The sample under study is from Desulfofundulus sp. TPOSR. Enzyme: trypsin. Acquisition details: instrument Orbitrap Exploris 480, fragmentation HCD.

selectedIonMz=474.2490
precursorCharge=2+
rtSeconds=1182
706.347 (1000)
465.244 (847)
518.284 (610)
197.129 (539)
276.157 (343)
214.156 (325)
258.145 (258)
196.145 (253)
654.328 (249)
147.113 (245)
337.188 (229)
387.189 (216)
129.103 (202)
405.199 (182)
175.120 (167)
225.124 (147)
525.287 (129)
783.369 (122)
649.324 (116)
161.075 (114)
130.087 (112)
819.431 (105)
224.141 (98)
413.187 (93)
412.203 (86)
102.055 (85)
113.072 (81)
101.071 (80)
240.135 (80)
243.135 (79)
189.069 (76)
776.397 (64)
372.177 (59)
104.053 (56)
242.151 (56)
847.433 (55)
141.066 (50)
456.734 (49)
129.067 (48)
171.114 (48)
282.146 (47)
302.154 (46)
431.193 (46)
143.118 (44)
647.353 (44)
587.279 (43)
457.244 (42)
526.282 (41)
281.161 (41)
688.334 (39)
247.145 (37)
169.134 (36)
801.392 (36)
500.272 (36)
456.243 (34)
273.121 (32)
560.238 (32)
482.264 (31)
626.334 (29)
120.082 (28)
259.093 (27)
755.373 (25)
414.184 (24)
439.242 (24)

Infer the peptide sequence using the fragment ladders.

A precursor at m/z 474.2490 with charge 2+ means a neutral mass of 946.483 Da.

y ladder (C-terminus first), start = water + proton (19.018):
y1 147.113: +128.095 = K
y2 276.157: +129.044 = E
y3 405.199: +129.042 = E
y4 518.284: +113.085 = L/I
y5 649.324: +131.040 = M
y6 706.347: +57.023 = G
y7 819.431: +113.084 = L/I
Gap from the last y ion to MH+: 128.06 = Q

The b-ion series, read from the N-terminus, with a start of 1.007 (one proton):
b2 242.151: +241.144 = perhaps L/I + Q (order unknown)
b 801.392: +559.241 = an unresolved gap
Mass difference, last b ion to MH+ minus H2O: 128.09 = K

The peptide that matches is QLGMLEEK, with a calculated mass of 946.479 Da. The masses do not tell L from I, so that choice is not read from the ladders.

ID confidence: 0.99
Fragment assignments: 147.113 (y1); 276.157 (y2); 405.199 (y3); 518.284 (y4); 649.324 (y5); 706.347 (y6); 819.431 (y7); 242.151 (b2); 801.392 (b7); 129.103 (y1-H2O); 130.087 (y1-NH3); 258.145 (y2-H2O); 387.189 (y3-H2O); 500.272 (y4-H2O); 688.334 (y6-H2O); 224.141 (b2-H2O); 225.124 (b2-NH3); 281.161 (b3-H2O); 282.146 (b3-NH3); 412.203 (b4-H2O); 413.187 (b4-NH3); 525.287 (b5-H2O); 654.328 (b6-H2O); 783.369 (b7-H2O); 101.071 (a1); 214.156 (a2); 465.244 (precursor-H2O++); 143.118 (internal LG-CO); 161.075 (internal GM-CO); 171.114 (internal LG); 189.069 (internal GM); 243.135 (internal LE); 259.093 (internal EE); 302.154 (internal LGM); 372.177 (internal LEE); 102.055 (immonium E); 104.053 (immonium M)